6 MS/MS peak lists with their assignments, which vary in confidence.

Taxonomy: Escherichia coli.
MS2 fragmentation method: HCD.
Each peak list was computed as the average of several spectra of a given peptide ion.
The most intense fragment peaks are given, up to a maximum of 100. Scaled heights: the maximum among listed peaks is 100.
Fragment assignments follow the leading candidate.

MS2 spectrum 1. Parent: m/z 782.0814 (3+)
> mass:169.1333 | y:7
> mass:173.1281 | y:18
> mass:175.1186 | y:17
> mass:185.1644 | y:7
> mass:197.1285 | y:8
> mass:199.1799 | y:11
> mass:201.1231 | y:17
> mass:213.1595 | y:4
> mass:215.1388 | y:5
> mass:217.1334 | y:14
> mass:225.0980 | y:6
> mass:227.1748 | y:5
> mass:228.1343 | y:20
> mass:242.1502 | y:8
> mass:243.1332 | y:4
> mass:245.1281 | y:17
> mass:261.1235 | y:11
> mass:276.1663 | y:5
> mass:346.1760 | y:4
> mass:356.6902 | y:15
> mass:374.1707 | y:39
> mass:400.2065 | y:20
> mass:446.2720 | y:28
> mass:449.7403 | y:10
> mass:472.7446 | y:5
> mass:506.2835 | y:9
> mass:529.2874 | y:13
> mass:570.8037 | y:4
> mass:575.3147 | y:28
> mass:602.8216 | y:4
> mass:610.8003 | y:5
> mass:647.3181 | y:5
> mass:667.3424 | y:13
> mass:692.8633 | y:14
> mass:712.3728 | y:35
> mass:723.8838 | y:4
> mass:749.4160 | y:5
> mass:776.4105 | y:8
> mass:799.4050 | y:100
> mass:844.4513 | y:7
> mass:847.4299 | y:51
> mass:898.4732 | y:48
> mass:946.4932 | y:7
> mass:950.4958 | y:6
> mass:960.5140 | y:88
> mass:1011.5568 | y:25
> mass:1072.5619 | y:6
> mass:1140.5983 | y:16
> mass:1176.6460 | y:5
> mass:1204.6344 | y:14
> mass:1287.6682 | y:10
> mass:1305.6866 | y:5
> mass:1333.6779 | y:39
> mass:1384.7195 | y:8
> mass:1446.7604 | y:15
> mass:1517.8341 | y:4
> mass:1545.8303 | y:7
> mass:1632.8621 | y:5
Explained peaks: a2 at 173.13, y1 at 175.12, internal-LV-CO at 185.16, internal-LT-H2O at 197.13, b2 at 201.12, internal-LV at 213.16, internal-LT at 215.14, internal-PF-CO at 217.13, internal-SH at 225.10, internal-EL at 243.13, internal-PF at 245.13, y2 at 276.17, y6(2+) at 356.69, internal-PFE at 374.17, y7(2+) at 400.21, y4 at 446.27, y8(2+) at 449.74, y9(2+) at 506.28, b9(2+) at 529.29, y10(2+) at 570.80, y5 at 575.31, b10(2+) at 602.82, b11(2+) at 667.34, y12(2+) at 692.86, y6 at 712.37, b12(2+) at 723.88, prec-NH3(3+) at 776.41, y7 at 799.41, b7 at 847.43, y8 at 898.47, b8 at 960.51, y9 at 1011.56, y18(2+) at 1072.56, y10 at 1140.60, a10 at 1176.65, b10 at 1204.63, y11 at 1287.67, a11 at 1305.69, b11 at 1333.68, y12 at 1384.72, b12 at 1446.76, a13 at 1517.83, b13 at 1545.83, b14 at 1632.86
Call: SLVERFDIPFELVSHEGLTR - confident
Chemical formula: C106H166N28O32; Calculated monoisotopic mass: 2343.2223 Da; Explained intensity: 88%; Residues the ladder does not order: S1-L2, V3-D7, G17-L18

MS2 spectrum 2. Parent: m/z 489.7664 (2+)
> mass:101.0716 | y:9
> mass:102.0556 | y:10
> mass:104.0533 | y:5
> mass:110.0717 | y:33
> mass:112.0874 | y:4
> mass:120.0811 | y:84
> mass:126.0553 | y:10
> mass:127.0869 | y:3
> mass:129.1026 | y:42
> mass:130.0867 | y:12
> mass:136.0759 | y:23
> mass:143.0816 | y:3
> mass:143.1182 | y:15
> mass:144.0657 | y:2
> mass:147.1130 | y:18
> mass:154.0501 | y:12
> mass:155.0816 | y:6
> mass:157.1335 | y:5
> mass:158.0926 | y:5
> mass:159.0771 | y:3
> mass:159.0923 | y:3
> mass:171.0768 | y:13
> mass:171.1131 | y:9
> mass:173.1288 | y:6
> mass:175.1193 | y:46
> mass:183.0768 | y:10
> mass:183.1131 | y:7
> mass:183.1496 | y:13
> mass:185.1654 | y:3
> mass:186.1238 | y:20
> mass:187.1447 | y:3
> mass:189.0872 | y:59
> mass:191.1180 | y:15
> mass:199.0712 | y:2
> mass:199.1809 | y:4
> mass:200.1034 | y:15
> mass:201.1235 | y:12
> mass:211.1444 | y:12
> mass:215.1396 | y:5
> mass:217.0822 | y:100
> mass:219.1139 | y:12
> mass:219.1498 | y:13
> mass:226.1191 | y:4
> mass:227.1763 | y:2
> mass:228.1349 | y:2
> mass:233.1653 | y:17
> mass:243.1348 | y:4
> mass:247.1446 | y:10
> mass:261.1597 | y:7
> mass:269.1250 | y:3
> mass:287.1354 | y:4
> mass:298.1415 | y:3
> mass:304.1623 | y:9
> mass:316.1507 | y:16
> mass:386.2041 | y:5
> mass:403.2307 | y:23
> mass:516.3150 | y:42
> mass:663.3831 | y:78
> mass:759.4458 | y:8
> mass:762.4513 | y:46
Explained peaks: imm. E at 102.06, imm. R-NH3 at 112.09, imm. F at 120.08, y1-NH3 at 158.09, y1 at 175.12, a2 at 189.09, b2-H2O at 199.07, b2 at 217.08, internal-VF-CO at 219.15, internal-FI-CO at 233.17, internal-VF at 247.14, internal-FI at 261.16, y2-NH3 at 287.14, b3-H2O at 298.14, y2 at 304.16, b3 at 316.15, y3-NH3 at 386.20, y3 at 403.23, y4 at 516.32, y5 at 663.38, y6 at 762.45
Call: SEVFIVER - confident
Chemical formula: C44H71N11O14; Calculated monoisotopic mass: 977.5182 Da; Explained intensity: 60%; Residues the ladder does not order: S1-E2

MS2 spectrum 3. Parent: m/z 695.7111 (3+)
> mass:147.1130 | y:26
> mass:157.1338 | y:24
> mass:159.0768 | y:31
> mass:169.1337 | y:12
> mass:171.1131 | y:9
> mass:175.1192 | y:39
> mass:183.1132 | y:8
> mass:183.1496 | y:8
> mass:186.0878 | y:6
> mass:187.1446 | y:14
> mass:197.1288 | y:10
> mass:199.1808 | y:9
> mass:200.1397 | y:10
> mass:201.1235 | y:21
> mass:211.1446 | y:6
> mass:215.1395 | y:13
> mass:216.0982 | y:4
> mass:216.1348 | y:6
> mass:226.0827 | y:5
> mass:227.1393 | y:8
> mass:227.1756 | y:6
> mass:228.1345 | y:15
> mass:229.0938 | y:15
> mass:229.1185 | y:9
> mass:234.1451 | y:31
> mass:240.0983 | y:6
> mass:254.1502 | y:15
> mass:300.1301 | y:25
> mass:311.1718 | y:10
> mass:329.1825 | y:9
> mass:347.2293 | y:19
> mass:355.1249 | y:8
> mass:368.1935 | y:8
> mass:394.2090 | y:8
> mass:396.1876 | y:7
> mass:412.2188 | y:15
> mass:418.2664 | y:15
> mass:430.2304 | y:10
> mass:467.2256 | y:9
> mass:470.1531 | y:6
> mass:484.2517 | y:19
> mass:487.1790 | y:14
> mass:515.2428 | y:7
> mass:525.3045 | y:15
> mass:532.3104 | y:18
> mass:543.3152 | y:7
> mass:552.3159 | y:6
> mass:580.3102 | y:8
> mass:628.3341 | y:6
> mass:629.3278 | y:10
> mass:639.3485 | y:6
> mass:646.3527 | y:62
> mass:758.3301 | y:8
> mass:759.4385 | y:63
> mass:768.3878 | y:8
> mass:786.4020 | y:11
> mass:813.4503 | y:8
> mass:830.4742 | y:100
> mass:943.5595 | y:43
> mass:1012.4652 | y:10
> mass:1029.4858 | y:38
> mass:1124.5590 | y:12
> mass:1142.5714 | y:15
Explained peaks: y1 at 147.11, b2 at 159.08, internal-LG at 171.11, internal-NA at 186.09, internal-TL-CO at 187.14, internal-TL-H2O at 197.13, internal-LL-CO at 199.18, internal-LN-CO at 200.14, y4-NH3(2+) at 201.12, internal-TL at 215.14, y2-H2O at 216.13, internal-LL at 227.18, internal-LN at 228.13, internal-NN at 229.09, internal-DL at 229.12, y2 at 234.15, b3-H2O at 254.15, internal-NNA at 300.13, b4-H2O at 311.17, b4 at 329.18, y3 at 347.23, b5-H2O at 412.22, y4 at 418.27, b5 at 430.23, internal-NEQD at 487.18, b6-H2O at 525.30, y5 at 532.31, b6 at 543.32, y6-NH3 at 629.33, b7-H2O at 639.35, y6 at 646.35, y7 at 759.44, b8-H2O at 768.39, b8 at 786.40, y8-NH3 at 813.45, y8 at 830.47, y9 at 943.56, b10-NH3 at 1012.47, b10 at 1029.49, b11-H2O at 1124.56, b11 at 1142.57
Call: SALGTLNEQDLLALNNALSK - confident
Chemical formula: C89H153N25O32; Calculated monoisotopic mass: 2084.1113 Da; Explained intensity: 78%; Residues the ladder does not order: S1-A2, L3-G4, N7-E8, Q9-D10

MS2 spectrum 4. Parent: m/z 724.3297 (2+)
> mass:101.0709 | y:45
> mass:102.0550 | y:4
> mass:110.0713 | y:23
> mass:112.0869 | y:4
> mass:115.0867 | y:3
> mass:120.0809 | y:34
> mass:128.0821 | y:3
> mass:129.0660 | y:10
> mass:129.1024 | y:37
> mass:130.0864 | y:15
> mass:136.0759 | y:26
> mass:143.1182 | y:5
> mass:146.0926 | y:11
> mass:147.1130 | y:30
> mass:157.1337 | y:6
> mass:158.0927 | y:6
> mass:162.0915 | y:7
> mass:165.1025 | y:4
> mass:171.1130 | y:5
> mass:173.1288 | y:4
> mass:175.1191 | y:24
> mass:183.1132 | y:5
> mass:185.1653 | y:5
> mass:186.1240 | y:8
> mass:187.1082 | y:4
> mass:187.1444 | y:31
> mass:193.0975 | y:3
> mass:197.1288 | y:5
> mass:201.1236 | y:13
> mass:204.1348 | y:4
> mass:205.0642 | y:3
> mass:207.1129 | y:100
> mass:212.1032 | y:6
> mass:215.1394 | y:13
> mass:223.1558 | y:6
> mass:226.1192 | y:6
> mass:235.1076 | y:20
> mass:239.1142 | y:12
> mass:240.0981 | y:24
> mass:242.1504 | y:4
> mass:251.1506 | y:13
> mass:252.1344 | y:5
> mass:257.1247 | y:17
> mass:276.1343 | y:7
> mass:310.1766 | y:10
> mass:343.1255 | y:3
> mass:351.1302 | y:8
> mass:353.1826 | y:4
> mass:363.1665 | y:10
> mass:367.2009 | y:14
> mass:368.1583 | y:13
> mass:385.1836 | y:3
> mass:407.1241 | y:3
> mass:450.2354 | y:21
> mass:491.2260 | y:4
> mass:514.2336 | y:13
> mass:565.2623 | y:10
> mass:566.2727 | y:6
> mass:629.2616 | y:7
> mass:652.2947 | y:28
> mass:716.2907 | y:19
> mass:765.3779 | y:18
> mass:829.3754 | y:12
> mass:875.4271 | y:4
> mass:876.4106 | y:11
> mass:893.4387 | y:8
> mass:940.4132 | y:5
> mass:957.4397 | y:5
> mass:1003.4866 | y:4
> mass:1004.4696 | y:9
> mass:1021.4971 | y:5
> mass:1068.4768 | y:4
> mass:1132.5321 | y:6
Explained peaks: imm. Q at 101.07, imm. F at 120.08, y1-H2O at 129.10, y1-NH3 at 130.09, imm. Y at 136.08, y1 at 147.11, a2 at 207.11, b2 at 235.11, y2 at 310.18, b3 at 363.17, y3 at 367.20, internal-QQQ at 385.18, internal-SDM(ox)G at 407.12, y4-CH4SO at 450.24, b4 at 491.23, y4 at 514.23, y5-CH4SO at 565.26, y5-CH4SO M+1 at 566.27, y5 at 629.26, y6-CH4SO at 652.29, y6 at 716.29, y7-CH4SO at 765.38, y7 at 829.38, y8-CH4SO at 893.44, y8-NH3 at 940.41, y8 at 957.44, y9-CH4SO at 1021.50, y9-NH3 at 1068.48
Call: SFQQQLSDM(ox)GYK - confident
Chemical formula: C62H94N16O22S; Calculated monoisotopic mass: 1446.6449 Da; Explained intensity: 58%; Residues the ladder does not order: S1-F2

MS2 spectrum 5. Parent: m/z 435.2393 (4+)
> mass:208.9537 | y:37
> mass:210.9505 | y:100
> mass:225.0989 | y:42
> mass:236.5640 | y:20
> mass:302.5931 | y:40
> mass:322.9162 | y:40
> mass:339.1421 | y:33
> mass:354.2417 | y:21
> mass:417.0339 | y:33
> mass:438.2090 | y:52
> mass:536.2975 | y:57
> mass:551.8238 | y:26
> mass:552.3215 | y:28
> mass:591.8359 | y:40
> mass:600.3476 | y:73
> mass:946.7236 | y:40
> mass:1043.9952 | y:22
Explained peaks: b2 at 225.10, b3 at 339.14, b4 at 438.21, y9(2+) at 551.82, y9(2+) M+1 at 552.32, y10-NH3(2+) at 591.84, y10(2+) at 600.35
Call: SHNVTPNTSRVELRK - probable
Chemical formula: C72H124N26O24; Calculated monoisotopic mass: 1736.9282 Da; Explained intensity: 42%; Residues the ladder does not order: S1-H2, N7-K15

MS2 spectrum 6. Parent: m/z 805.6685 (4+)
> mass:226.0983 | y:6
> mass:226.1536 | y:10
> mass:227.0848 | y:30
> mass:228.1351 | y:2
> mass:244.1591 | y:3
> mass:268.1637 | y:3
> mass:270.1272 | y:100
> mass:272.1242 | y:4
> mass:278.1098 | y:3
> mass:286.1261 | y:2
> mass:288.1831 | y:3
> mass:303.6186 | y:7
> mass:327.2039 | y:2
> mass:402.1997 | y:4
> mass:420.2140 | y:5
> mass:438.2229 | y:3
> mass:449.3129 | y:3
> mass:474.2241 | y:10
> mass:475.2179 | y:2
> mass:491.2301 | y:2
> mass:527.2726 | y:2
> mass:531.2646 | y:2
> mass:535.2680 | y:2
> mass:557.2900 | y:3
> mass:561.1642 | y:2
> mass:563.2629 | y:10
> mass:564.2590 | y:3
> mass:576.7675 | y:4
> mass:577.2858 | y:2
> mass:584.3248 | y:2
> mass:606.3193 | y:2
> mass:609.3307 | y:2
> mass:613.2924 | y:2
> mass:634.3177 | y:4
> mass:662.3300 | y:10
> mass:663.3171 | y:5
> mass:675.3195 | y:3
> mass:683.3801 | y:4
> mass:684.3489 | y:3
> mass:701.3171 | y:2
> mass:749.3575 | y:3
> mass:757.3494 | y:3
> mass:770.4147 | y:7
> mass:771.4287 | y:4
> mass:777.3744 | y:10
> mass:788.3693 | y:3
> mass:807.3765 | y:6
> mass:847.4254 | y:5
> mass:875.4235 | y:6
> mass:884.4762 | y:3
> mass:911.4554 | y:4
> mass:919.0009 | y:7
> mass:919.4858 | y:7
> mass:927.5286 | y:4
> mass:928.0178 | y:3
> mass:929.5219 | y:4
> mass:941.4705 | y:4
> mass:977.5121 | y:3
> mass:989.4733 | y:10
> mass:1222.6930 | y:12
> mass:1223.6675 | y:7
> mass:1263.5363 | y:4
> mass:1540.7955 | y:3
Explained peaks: b8(2+) at 438.22, y4 at 449.31, b4-H2O at 474.22, internal-NVNY at 491.23, b5 at 563.26, b5 M+1 at 564.26, b10(2+) at 576.77, b6 at 662.33, y6 at 683.38, y7 at 770.41, y7 M+1 at 771.43, a8 at 847.43, b8 at 875.42, y17-H2O(2+) at 919.00, y17-NH3(2+) at 919.49, y17(2+) at 928.02, y18(2+) at 977.51, b9 at 989.47, y11 at 1222.69
Call: RGDYAVNVNYNVQN(deam)AGEK(+4)PLEISSFGQLK(+4) - likely; alternatively RGDYAVNVNYN(deam)VQNAGEK(+4)PLEISSFGQLK(+4) - unlikely